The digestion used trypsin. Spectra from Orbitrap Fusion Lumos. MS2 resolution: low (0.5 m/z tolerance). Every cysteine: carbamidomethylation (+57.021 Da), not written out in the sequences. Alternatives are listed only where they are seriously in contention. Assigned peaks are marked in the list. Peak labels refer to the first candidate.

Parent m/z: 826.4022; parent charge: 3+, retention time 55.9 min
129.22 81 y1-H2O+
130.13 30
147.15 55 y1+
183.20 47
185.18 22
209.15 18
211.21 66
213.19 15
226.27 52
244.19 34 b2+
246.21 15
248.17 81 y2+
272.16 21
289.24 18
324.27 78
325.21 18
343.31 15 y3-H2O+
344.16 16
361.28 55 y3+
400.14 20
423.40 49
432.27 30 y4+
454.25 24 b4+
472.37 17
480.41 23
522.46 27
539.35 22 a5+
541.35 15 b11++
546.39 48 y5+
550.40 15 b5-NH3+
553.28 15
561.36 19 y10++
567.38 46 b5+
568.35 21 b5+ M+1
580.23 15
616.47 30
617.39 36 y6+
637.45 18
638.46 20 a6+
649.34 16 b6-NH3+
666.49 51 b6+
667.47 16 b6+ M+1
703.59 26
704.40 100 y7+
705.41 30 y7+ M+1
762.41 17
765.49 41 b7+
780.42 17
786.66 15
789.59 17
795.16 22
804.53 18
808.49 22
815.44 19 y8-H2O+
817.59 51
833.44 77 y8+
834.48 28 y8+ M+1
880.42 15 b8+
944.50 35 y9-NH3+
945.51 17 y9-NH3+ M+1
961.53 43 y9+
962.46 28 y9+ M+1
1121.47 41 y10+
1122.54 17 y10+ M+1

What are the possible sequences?
DKPIIVVDGSGM(+15.99)QCQESANALTK
Probability: 99%
Lower-ranked matches: -

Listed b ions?
b2, b4, b5, b6, b7, b8 and b11.

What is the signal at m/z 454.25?
The m/z 454.25 peak is b4+, meaning the first 4 residues (DKPI), charge 1+.